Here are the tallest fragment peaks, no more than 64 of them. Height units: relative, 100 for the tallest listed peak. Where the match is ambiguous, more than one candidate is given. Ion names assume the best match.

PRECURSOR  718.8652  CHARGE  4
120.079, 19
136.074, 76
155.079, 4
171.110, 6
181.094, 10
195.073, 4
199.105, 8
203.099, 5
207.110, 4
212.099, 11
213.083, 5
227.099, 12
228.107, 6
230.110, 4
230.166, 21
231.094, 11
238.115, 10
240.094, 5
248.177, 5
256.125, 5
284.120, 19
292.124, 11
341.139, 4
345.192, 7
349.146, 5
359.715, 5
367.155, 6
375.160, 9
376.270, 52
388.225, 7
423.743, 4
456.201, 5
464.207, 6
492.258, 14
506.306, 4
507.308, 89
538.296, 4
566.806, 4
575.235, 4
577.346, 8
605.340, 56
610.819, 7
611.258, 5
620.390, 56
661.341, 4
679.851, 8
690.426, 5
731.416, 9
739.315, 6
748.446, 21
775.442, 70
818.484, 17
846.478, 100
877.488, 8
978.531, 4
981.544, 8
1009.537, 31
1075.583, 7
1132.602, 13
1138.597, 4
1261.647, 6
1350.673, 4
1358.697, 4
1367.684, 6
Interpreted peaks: y1 (376.270), y2 (507.308), y3 (620.390), y4 (748.446), y5 (877.488), y6 (978.531), y7 (1075.583), y7^2+ (538.296), y8 (1132.602), y8^2+ (566.806), y9 (1261.647), y10 (1358.697), y10^2+ (679.851), b1 (345.192), b2 (492.258), b3 (605.340), b5 (775.442), b6 (846.478), b7 (1009.537), b10 (1367.684), y4-NH3 (731.416), a3 (577.346), a6 (818.484), a7 (981.544), internal GP (155.079), internal LG (171.110), internal PT-H2O (181.094), internal PT (199.105), internal TE-CO (203.099), internal QT-H2O (212.099), internal TE-H2O (213.083), internal PE (227.099), internal QT (230.110), internal TE (231.094), internal GPT-H2O (238.115), internal GPT (256.125), internal PEG (284.120), internal YQ (292.124), internal PTEQ (456.201), internal AYQT (464.207), internal PEGPTE (611.258), imm. F (120.079), imm. Y (136.074), tag ion (230.166)
Peptide: (tmt)-DFLLGAYQTEFPEGPTEQLMK(tmt), probability 0.99
Modifications: a TMT 6/10/11-plex tag on the N-terminus and a TMT 6/10/11-plex tag on K21
Error: -15.8 ppm
Matched intensity: 89%
Bond coverage: 17 of 20
Precursor neutral mass: 2871.432 Da

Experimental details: Organism: Mus musculus. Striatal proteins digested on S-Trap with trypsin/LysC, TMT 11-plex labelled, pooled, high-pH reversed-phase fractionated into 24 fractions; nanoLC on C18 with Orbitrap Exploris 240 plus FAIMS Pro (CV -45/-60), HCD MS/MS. Enzyme used for proteolysis: trypsin. Instrument: Orbitrap Exploris 240; fragmentation: HCD.